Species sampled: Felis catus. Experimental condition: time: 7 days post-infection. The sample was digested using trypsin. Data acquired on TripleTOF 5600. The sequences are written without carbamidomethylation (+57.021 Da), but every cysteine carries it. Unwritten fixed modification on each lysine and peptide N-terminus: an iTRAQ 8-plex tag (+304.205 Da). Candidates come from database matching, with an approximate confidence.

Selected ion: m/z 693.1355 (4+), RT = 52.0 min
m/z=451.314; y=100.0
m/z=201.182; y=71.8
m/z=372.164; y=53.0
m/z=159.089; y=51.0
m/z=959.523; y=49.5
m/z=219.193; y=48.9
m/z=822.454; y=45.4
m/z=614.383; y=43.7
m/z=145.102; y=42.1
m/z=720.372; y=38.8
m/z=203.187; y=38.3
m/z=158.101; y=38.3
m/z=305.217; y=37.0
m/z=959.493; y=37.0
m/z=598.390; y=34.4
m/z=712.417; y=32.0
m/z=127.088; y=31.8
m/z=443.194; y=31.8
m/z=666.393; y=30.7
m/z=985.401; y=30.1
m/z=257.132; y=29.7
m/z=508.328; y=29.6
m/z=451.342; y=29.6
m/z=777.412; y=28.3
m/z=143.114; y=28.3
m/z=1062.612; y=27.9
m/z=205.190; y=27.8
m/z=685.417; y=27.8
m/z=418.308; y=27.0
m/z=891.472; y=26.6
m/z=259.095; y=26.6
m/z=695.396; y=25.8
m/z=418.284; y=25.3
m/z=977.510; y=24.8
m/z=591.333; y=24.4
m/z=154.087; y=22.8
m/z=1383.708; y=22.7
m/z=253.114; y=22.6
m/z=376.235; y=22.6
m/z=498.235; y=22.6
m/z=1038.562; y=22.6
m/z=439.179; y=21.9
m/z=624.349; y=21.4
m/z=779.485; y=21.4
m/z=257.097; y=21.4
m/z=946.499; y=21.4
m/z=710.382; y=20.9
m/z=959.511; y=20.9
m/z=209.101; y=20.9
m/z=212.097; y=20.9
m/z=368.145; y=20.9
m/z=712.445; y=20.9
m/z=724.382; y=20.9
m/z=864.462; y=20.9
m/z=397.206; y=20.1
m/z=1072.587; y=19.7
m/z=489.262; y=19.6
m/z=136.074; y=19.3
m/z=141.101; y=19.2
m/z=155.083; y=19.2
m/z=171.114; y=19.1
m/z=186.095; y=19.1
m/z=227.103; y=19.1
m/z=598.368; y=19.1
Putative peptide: ATNEGLSLMLIGPEDVINFK
Chance of being right: 0.90
Chemical formula: C110[13C]14H205N29[15N]2O37S
Monoisotopic mass: 2768.5244 Da
Share of listed intensity explained: 20%
Bond coverage: 7 of 19
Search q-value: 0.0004
Protein's organism: Felis catus
Ion assignments: 451.314 -> y(1), 591.333 -> b(3), 598.390 -> y(2), 624.349 -> y(8)-H2O²⁺, 695.396 -> y(3)-NH3, 712.417 -> y(3), 720.372 -> b(4), 777.412 -> b(5), 959.511 -> b(7)-H2O, 977.510 -> b(7), 1072.587 -> b(8)-H2O